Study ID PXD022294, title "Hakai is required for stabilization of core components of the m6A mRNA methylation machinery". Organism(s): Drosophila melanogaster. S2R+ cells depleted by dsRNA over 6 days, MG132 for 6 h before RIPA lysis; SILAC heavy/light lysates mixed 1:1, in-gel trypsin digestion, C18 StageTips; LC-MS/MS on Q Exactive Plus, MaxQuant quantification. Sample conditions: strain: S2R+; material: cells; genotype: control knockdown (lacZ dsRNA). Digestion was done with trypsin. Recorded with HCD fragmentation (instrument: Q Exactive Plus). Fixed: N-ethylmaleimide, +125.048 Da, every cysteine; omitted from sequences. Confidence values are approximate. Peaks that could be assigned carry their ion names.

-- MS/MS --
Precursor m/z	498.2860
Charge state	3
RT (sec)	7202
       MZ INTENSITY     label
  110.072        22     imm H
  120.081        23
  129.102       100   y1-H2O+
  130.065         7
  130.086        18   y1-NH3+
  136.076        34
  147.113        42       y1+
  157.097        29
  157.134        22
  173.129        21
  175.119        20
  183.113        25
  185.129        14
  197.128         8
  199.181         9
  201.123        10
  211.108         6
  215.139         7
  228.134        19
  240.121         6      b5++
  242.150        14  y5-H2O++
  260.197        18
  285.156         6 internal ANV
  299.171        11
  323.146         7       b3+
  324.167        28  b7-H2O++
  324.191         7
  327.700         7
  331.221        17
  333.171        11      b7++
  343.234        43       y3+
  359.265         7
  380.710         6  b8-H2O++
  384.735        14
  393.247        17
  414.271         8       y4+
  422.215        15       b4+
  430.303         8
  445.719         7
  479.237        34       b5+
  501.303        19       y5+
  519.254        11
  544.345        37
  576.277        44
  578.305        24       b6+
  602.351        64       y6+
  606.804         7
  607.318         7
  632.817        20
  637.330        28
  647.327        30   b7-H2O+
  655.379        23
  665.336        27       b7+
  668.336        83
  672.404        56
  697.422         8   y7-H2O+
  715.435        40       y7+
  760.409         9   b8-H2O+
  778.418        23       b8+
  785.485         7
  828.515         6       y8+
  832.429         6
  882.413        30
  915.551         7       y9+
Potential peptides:
  HANVGVSLLTSAPVK [99%]
Modifications: none
Molecular formula: C66H113N19O20
Theoretical neutral mass: 1491.8409 Da
Precursor error: -3.2 ppm
Explained intensity: 46%
Bond coverage: 11 of 14
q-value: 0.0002
Precursor neutral mass: 1491.836 Da
Order taken from the database: H1-N3, P13-V14